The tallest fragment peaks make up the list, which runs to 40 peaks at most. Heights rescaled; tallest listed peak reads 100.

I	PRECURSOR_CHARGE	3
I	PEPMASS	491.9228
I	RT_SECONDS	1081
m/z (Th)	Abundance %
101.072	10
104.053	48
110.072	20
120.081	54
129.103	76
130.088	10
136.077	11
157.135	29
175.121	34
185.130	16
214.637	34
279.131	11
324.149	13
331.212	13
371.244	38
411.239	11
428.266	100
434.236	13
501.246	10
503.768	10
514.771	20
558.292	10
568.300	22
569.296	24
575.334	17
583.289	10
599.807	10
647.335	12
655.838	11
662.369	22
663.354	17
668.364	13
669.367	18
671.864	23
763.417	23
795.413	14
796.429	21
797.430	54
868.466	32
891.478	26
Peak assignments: 175.12 y(1) +R, 331.21 y(3) +GV, 428.27 y(4) +P, 214.64 y(4)++, 575.33 y(5) +F, 662.37 y(6) +S, 763.42 y(7) +T, 891.48 y(8) +Q, 514.77 y(9)++ +H, 671.86 y(11)++ +KW, 583.29 b(4), 411.24 y(4)-NH3, 663.35 y(11)-NH3++, 324.15 internal WH, 101.07 immonium Q, 104.05 immonium M, 110.07 immonium H, 120.08 immonium F
Best hit: MKWHQTSFPGVR, very strong, 99%
Modifications: none
Chemical formula: C67H100N20O16S
Share of listed intensity explained: 52%
Bond coverage: 9 of 11
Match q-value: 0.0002
From protein: Integrase (C3Y92_16060, A0A4V0YR59)
Observed mass: 1472.747 Da
Order not fixed by the main ion series: K2-W3, G10-V11

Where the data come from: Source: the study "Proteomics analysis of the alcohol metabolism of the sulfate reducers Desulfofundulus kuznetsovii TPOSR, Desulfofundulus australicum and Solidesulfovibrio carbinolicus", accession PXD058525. The sample: material: cells; genotype: wild type; treatment: electron donor: ethanol; dose: 20 mM; medium: sulfate basal medium with cobalt and vitamin B12; time: mid-exponential phase. The digest was prepared with trypsin. Which instrument and fragmentation? Orbitrap Exploris 480 and HCD.